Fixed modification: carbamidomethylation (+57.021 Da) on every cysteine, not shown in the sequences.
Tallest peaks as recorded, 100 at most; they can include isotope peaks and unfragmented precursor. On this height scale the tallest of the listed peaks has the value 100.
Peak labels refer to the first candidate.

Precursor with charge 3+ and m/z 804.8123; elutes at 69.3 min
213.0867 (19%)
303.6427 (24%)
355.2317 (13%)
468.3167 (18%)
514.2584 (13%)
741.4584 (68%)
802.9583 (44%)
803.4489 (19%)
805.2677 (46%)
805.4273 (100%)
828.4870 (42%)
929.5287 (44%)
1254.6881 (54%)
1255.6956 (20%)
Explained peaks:
y7: 741.4584
y8 +S: 828.4870
y9 +T: 929.5287
y12 +PDL: 1254.6881
y16++: 802.9583
b4: 355.2317
b5 +L: 468.3167
internal PD: 213.0867
y12 isotope: 1255.6956
Match: IVAALLGVAPPGVPDLTSPSVLVAR
Confidence in the match: 90%
Molecular formula: C111H190N28O31; Calculated monoisotopic mass: 2411.4152 Da; Explained intensity: 62%; Organism: Amycolatopsis mediterranei; Order taken from the database: I1-A4, L6-A9, P10-V13, P14-L16, P19-R25

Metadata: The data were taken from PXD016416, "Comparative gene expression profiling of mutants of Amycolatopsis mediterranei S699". Biological source: Amycolatopsis mediterranei S699. Sample details: material: cells. Proteins were digested with trypsin. MS instrument: Q Exactive.